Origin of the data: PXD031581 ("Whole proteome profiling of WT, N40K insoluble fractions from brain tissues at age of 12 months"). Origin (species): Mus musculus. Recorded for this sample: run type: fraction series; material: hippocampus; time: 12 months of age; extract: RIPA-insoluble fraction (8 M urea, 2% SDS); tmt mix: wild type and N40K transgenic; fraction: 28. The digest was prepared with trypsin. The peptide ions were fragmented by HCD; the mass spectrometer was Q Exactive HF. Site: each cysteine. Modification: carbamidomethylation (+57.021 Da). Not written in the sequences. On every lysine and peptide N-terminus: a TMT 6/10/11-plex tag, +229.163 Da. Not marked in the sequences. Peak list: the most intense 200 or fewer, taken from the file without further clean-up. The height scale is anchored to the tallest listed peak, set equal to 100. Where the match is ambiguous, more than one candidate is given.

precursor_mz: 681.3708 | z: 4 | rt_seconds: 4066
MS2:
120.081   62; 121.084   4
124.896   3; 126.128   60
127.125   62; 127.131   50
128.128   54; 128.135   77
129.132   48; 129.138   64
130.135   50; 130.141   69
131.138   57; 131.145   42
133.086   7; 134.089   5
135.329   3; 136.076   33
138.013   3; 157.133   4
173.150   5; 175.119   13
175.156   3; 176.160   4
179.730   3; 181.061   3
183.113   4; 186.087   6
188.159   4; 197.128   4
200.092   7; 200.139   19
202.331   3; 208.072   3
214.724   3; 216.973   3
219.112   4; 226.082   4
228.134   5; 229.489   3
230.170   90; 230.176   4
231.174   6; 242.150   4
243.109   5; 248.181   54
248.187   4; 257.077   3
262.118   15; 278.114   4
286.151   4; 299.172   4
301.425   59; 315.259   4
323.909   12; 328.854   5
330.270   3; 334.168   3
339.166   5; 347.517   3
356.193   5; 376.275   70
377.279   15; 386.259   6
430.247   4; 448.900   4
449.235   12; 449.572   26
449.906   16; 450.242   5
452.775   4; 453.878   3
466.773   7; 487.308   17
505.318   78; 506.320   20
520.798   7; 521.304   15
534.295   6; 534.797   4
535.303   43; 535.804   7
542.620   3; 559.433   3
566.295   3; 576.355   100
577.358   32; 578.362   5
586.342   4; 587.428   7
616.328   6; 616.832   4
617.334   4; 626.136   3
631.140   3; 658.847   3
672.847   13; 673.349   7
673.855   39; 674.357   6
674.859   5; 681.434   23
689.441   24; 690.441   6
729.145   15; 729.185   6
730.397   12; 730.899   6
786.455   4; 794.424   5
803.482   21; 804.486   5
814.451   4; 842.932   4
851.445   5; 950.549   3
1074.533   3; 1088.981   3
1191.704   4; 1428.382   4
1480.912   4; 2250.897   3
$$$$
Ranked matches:
1. KCNAHYNLQNAFNLAEK - secure, 99%
Modified residues: only the fixed ones
Monoisotopic mass: 2721.4629 Da
Explained intensity: 77%
Cleavages seen: 13 of 16
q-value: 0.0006
Source protein: Spectrin beta chain (Sptbn2, Q68FG2)
Precursor neutral mass: 2721.454 Da
Stretches of unproven order: C2-A4, Y6-N7
Assigned peaks: y(1) = 376.275; y(2) = 505.318; y(3) = 576.355; y(4) = 689.441; y(5) = 803.482; y(6) = 950.549; b(1) = 587.428; b(4)(2+) = 466.773; b(5)(2+) = 535.303; b(7)(2+) = 673.855; b(7)(3+) = 449.572; b(8)(2+) = 730.397; b(9)(2+) = 794.424; b(10)(2+) = 851.445; y(2)-H2O = 487.308; y(5)-NH3 = 786.455; b(10)-NH3(2+) = 842.932; a(1) = 559.433; int NA = 186.087; int NL-CO = 200.139; int AF = 219.112; int NL = 228.134; int LQ = 242.150; int QN = 243.109; int FN = 262.118; int YN = 278.114; int NLA = 299.172; int NLQ = 356.193; immonium F = 120.081; immonium Y = 136.076; cleaved tag = 230.170; reporter = 126.128; reporter = 127.125; reporter = 127.131; reporter = 128.128; reporter = 128.135; reporter = 129.132; reporter = 129.138; reporter = 130.135; reporter = 130.141; reporter = 131.138; reporter = 131.145; immonium F iso1 = 121.084; cleaved tag iso1 = 231.174; y(1) iso1 = 377.279; b(7)(3+) iso1 = 449.906; b(7)(3+) iso2 = 450.242; y(2) iso1 = 506.320; b(5)(2+) iso1 = 535.804; y(3) iso1 = 577.358; y(3) iso2 = 578.362; b(7)(2+) iso1 = 674.357; b(7)(2+) iso2 = 674.859; y(4) iso1 = 690.441; b(8)(2+) iso1 = 730.899; y(5) iso1 = 804.486